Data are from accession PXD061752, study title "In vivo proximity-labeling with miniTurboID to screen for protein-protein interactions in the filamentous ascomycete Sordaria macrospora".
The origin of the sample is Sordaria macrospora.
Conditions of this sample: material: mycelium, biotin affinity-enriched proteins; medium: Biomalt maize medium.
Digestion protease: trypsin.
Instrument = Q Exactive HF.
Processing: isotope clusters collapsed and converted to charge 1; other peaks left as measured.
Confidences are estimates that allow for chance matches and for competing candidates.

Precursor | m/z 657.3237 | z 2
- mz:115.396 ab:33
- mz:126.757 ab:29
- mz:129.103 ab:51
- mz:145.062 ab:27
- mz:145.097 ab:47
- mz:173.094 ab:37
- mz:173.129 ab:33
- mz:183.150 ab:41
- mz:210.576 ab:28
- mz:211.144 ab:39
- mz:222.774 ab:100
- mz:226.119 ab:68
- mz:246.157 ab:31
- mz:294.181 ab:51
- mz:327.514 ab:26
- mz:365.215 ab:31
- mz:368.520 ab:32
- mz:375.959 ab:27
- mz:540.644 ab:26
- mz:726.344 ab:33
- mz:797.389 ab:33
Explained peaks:
y1-H2O: 129.103
b2: 145.062
b3-H2O: 226.119
y2: 294.181
y3: 365.215
y6: 726.344
y7: 797.389
Match: GSVTATAMTEAFK
Certainty: 0.90
Modifications: none; Formula: C56H92N14O20S; Mass error: -0.3 ppm; Explained intensity: 36%; Bonds covered: 5 of 12; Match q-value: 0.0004; Organism: Sordaria macrospora; Stretches of unproven order: G1-S2, V3-T6, M8-E10, F12-K13